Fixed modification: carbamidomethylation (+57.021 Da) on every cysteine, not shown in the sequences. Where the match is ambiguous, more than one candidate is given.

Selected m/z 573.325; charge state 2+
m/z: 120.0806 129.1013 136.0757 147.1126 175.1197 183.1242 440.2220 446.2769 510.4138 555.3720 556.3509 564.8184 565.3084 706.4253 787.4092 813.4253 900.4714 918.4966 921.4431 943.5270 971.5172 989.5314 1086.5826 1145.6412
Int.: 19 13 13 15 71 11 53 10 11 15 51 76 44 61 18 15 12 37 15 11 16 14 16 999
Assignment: RAPDYLALAR
Estimated probability: 99%
Mods: none
Formula: C51H84N16O14
Monoisotopic mass: 1144.6353 Da
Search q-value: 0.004
Taxon: Trichoplusia ni
Precursor neutral mass: 1144.635 Da
Residues whose order the peaks leave open: P3-D4, Y5-A7
Assignments:
175.1197,y(1)
706.4253,y(6)
918.4966,y(8)
989.5314,y(9)
440.2220,b(4)
787.4092,b(7)
900.4714,b(8)
971.5172,b(9)
943.5270,a(9)
564.8184,p-NH3++
1145.6412,p
136.0757,immonium Y

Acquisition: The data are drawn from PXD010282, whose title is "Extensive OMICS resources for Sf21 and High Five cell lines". Species listed for the study: Spodoptera frugiperda and Trichoplusia ni. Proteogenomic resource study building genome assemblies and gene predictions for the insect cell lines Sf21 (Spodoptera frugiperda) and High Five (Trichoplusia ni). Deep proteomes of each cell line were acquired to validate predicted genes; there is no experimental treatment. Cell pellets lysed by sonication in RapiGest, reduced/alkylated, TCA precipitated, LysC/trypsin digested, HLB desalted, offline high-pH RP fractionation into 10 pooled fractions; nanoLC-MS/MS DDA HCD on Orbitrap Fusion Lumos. The sample: strain: High Five; material: cells; extract: tryptic peptides, high pH reversed-phase prefractionated; method: MaxQuant Andromeda peak list, HCD FTMS. The digestion used trypsin. The peak lists were processed by MaxQuant, which moves fragments of known charge to their 1+ m/z.